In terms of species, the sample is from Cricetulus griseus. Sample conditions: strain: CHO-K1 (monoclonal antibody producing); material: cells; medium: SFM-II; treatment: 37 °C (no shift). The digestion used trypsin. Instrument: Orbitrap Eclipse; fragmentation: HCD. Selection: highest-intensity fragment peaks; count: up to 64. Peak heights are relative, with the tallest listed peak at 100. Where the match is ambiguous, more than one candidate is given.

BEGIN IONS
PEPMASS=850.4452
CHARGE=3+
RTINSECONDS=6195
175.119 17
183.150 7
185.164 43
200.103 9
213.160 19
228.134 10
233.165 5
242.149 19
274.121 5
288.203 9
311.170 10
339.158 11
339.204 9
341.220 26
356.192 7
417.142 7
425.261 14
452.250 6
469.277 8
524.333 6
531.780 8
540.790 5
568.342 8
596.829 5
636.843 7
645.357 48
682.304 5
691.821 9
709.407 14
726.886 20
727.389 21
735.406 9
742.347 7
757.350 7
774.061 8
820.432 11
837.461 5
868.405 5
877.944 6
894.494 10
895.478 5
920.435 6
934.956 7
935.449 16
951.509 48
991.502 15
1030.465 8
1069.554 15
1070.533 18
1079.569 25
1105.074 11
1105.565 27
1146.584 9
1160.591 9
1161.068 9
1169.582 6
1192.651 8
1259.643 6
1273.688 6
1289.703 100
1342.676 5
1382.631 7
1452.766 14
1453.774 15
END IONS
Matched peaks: 175.12 y1 +R | 288.20 y2 +L | 425.26 y3 +H | 524.33 y4 +V | 709.41 y6 +GQ | 837.46 y7 +Q | 894.49 y8 +G | 951.51 y9 +G | 1079.57 y10 +Q | 1192.65 y11 +L | 596.83 y11^2 | 1289.70 y12 +P | 645.36 y12^2 | 1452.77 y13 +Y | 726.89 y13^2 | 934.96 y16^2 +DDW | 991.50 y17^2 +L | 1069.55 y19^2 +GV | 1105.07 y20^2 +A | 213.16 b2 +VL | 341.22 b3 +Q | 469.28 b5 +AG | 568.34 b6 +V | 820.43 y7-NH3 | 531.78 y10-NH3^2 | 636.84 y12-NH3^2 | 1160.59 y21-NH3^2 | 452.25 b5-NH3 | 185.16 a2 | 200.10 internal QA | 228.13 internal QV | 242.15 internal LQ | 339.20 internal PLQ | 356.19 internal QAGV | 417.14 internal DDW | 727.39 y13^2 13C | 1453.77 y13 13C
Potential peptides: {"VLQAGVLDDWYPLQGGQGQVHLR": 0.99}
Mods: none
Mass error: -1.9 ppm
Matched intensity: 74%
Measured neutral mass: 2548.314 Da